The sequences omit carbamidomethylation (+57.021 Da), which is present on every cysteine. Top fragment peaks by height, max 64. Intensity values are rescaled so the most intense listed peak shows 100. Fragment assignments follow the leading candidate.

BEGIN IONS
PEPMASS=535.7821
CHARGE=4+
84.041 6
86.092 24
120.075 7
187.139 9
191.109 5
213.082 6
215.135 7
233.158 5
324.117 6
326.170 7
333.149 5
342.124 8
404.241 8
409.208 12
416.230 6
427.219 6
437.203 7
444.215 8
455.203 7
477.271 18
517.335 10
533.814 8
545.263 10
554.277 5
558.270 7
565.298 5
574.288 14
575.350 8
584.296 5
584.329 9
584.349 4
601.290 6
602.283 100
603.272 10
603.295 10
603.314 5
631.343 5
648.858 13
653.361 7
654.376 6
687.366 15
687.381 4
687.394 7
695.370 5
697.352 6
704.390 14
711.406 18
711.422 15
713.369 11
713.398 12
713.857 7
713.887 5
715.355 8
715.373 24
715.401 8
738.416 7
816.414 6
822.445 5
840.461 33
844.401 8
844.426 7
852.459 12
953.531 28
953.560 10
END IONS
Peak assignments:
404.241 → y4
517.335 → y5
711.422 → y7
840.461 → y8
953.531 → y9
477.271 → y9++
533.814 → y10++
584.349 → y11++
648.858 → y12++
713.369 → y13++
444.215 → b4
545.263 → b5
602.283 → b6
715.373 → b7
844.426 → b8
715.355 → b13++
822.445 → y8-H2O
704.390 → y13-H2O++
697.352 → b7-H2O
574.288 → a6
816.414 → a8
Candidate sequences:
1) RTGETGIEETILEGHLGVTK (high, 99%)
PTMs: none
Molecular formula: C91H154N26O33
Theoretical neutral mass: 2139.1172 Da
Backbone bonds with an ion: 12 of 19
Protein: Ubiquitin carboxyl-terminal hydrolase 9X (USP9X, Q93008)
Location: 1416-1435
Precursor neutral mass: 2139.099 Da
Residues whose order the peaks leave open: R1-E4, G14-H15, G17-K20

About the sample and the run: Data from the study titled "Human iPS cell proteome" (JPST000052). Organism: Homo sapiens. Tryptic digest of iPS cell lysate analysed by one-shot nano LC-MS/MS on meter-scale monolithic silica capillary columns with a TripleTOF 5600. Conditions of this sample: strain: 201B7 (induced pluripotent stem cell line); material: cells. enzyme=trypsin. Which instrument? TripleTOF 5600.